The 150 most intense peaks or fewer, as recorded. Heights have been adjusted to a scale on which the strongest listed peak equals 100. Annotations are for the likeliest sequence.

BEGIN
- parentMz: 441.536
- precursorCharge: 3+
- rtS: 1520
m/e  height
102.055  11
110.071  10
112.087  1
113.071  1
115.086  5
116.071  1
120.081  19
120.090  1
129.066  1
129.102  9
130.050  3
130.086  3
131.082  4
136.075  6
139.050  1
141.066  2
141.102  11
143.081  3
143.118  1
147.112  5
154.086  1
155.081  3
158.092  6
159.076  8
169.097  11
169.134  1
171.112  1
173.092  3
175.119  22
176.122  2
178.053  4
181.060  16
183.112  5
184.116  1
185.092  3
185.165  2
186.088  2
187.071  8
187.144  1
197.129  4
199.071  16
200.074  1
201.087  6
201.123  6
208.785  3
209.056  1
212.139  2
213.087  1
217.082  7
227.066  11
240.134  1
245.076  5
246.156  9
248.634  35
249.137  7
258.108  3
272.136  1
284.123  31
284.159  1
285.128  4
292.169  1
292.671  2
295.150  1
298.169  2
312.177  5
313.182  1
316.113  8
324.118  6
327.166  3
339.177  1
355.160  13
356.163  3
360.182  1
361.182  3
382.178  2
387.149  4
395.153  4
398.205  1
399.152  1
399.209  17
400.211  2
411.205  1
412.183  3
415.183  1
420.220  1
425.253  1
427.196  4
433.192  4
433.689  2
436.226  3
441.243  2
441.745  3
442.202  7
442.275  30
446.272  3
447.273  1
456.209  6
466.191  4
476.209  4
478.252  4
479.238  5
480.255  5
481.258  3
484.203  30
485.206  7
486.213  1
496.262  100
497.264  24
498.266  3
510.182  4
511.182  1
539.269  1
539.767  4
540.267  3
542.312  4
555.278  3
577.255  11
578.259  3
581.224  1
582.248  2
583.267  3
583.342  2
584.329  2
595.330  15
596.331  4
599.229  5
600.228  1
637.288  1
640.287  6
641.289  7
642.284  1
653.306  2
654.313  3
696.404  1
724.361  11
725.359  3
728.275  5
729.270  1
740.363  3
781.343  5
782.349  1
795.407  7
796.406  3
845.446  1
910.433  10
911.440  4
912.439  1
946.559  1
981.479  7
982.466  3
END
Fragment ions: y1 +R 175.119 | y2 +H 312.177 | y3 +S 399.209 | y4 +P 496.262 | y4++ 248.634 | y5 +V 595.330 | y5++ 298.169 | y7 +AE 795.407 | y7++ 398.205 | y8 +D 910.433 | y9 +A 981.479 | y10++ +P 539.767 | y10+++ 360.182 | b2 +ED 245.076 | b6 599.229 | b7 +E 728.275 | y1-NH3 158.092 | y2-NH3 295.150 | y4-H2O 478.252 | y4-NH3 479.238 | b2-H2O 227.066 | b3-H2O 324.118 | b4-H2O 395.153 | b5-H2O 510.182 | b6-H2O 581.224 | a1 102.055 | a2 217.082 | int PA-CO 141.102 | int AD-CO 159.076 | int PA 169.097 | int VP-CO 169.134 | int AE-CO 173.092 | int PS 185.092 | int AD 187.071 | int VP 197.129 | int AE 201.087 | int DP 213.087 | int ADA 258.108 | int DPA 284.123 | int VPS 284.159 | int DAE 316.113 | int PADA 355.160 | int ADAE 387.149 | int DPAD 399.152 | int DAEV 415.183 | int PADAE 484.203 | int PADAEV 583.267 | immonium H 110.071 | immonium R-NH3 112.087 | y1 isotope 176.122 | y4++ isotope 249.137 | int DPA isotope 285.128 | y2 isotope 313.182 | int PADA isotope 356.163 | y3 isotope 400.211 | int PADAE isotope 485.206 | int PADAE 2nd isotope 486.213 | y4 isotope 497.264 | y4 2nd isotope 498.266 | b5-H2O isotope 511.182 | y10++ isotope 540.267 | y5 isotope 596.331 | b6 isotope 600.228 | y7 isotope 796.406 | y8 isotope 911.440 | y8 2nd isotope 912.439
Sequence: EDPADAEVPSHR (high)
Mods: none
Explained intensity: 63%
Cleavages seen: 10 of 11
Protein: Proline--tRNA ligase (proS, A0A9R0U7E2)
Protein positions: 15-26
Precursor neutral mass: 1321.586 Da

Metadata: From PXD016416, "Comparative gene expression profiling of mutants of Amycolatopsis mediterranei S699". The biological source of the sample is Amycolatopsis mediterranei S699. The peptides result from digestion with trypsin. The experiment used Q Exactive as its mass spectrometer.